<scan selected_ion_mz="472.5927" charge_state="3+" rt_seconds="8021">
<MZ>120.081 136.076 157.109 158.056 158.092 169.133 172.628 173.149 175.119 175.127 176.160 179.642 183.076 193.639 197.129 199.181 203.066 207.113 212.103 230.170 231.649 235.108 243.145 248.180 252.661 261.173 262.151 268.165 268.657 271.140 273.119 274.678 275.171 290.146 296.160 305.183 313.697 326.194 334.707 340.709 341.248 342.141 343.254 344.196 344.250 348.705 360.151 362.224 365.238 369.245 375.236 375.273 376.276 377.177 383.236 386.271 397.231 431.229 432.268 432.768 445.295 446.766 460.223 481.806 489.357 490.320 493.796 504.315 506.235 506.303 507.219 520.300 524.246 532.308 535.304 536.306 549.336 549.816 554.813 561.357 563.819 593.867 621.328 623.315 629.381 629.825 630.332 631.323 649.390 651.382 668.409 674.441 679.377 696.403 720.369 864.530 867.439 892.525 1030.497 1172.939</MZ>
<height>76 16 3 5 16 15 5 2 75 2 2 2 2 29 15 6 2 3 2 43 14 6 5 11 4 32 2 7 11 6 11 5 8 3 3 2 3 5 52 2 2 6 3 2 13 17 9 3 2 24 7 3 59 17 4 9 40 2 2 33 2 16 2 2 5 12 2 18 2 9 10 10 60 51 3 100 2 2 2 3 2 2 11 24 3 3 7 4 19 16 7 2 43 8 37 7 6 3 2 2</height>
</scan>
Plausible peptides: {"[TMT6plex]-RYFPVFSDR": "firm"}
Modified residues: a TMT 6/10/11-plex tag on the N-terminus
Calculated mass: 1414.7560 Da
Explained intensity: 56%
Bonds covered: 8 of 8
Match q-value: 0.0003
Organism: Homo sapiens
Neutral mass: 1414.756 Da
Residues the ladder does not order: none
Fragment matches:
- F immonium, 120.081
- Y immonium, 136.076
- y1-H2O, 157.109
- y1-NH3, 158.092
- internal-PV-CO, 169.133
- y1, 175.119
- b1++, 193.639
- internal-PV, 197.129
- internal-SD, 203.066
- internal-FS-CO, 207.113
- whole tag, 230.170
- internal-FS, 235.108
- y2-NH3, 273.119
- b2++, 275.171
- y2, 290.146
- internal-FPV, 344.196
- b3++, 348.705
- y3-NH3, 360.151
- y3, 377.177
- b1, 386.271
- b4++, 397.231
- internal-PVFS, 431.229
- b5++, 446.766
- y4-H2O, 506.235
- y4-NH3, 507.219
- b6++, 520.300
- y4, 524.246
- b2-NH3, 532.308
- b2, 549.336
- b7-H2O++, 554.813
- b7++, 563.819
- b8++, 621.328
- y5, 623.315
- a3, 668.409
- b3-NH3, 679.377
- b3, 696.403
- y6, 720.369
- a5, 864.530
- y7, 867.439
- b5, 892.525
- y8, 1030.497

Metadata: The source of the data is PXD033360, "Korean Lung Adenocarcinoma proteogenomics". Sample: Homo sapiens. Recorded for this sample: material: lung tissue; clinical group: never-smoker lung adenocarcinoma without EGFR or ALK alteration; extract: tryptic peptides, high-pH reversed-phase fraction, global proteome; fraction: 15. The peptides come from proteins digested with trypsin. Fragmentation by HCD; spectra measured on Q Exactive.